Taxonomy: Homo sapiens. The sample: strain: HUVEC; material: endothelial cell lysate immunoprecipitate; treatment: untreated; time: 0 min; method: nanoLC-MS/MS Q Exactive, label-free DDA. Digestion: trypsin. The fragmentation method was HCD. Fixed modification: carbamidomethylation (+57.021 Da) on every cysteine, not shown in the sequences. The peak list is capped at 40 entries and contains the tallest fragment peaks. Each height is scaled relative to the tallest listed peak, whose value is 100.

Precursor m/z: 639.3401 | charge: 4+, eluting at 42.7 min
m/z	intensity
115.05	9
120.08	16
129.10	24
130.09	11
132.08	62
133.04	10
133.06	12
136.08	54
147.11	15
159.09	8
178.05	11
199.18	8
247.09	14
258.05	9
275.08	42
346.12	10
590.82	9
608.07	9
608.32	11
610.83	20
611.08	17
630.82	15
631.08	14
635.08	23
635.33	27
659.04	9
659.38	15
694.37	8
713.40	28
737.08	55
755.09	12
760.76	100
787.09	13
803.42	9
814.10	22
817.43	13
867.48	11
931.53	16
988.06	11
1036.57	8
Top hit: NCAAYLKLRNWQWWRLFTK
Estimated confidence: 99%
Formula: C121H176N34O26S
Calculated mass: 2553.3216 Da
Explained intensity: 74%
Cleavages seen: 9 of 18
Order taken from the database: L8-Q12, W13-T18
Assigned peaks: imm F 120.08, y_1-H2O 129.10, y_1-NH3 130.09, imm C(cam) 133.04, imm Y 136.08, y_1 147.11, imm W 159.09, a_2 247.09, b_2-NH3 258.05, b_2 275.08, b_3 346.12, y_18^4 610.83, y_18^4 iso1 611.08, prec-NH3^4 635.08, prec-NH3^4 iso1 635.33, y_14^3 659.04, y_14^3 iso1 659.38, y_15^3 713.40, y_16^3 737.08, y_17^3 760.76, b_18^3 803.42, y_18^3 814.10, y_12^2 867.48, y_13^2 931.53, y_14^2 988.06, y_7 1036.57